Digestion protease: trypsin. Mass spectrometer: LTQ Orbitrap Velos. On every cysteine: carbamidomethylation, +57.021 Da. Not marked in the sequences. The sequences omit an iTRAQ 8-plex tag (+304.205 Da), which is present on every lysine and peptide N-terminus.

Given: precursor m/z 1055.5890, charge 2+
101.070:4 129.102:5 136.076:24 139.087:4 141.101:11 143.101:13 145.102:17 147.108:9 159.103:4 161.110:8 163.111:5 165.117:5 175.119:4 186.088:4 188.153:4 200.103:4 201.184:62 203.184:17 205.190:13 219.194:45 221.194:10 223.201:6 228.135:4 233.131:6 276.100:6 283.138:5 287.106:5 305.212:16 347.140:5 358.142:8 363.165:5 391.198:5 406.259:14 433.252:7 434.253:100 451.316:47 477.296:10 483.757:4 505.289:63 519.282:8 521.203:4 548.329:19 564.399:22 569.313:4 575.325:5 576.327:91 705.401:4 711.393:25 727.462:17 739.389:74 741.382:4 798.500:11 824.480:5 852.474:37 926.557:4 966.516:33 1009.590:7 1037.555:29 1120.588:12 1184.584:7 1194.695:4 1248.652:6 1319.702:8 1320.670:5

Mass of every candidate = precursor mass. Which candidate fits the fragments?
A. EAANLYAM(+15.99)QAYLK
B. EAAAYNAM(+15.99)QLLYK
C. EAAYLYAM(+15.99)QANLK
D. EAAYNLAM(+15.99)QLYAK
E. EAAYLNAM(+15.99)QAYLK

(E)

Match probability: 0.90
Fragment ions: y1 451.316; y2 564.399; y3 727.462; y4 798.500; y5 926.557; b1 434.253; b2 505.289; b3 576.327; b4 739.389; b5 852.474; b6 966.516; b7 1037.555; b8 1184.584; y6-CH4SO 1009.590; b8-CH4SO 1120.588; b9-CH4SO 1248.652; a1 406.259; a2 477.296; a3 548.329; a4 711.393; a5 824.480; internal NA 186.088; internal QA 200.103; internal LN 228.135; internal M(+15.99)Q 276.100; internal QAY 363.165; internal YLN 391.198; immonium Q 101.070; immonium Y 136.076; whole tag 305.212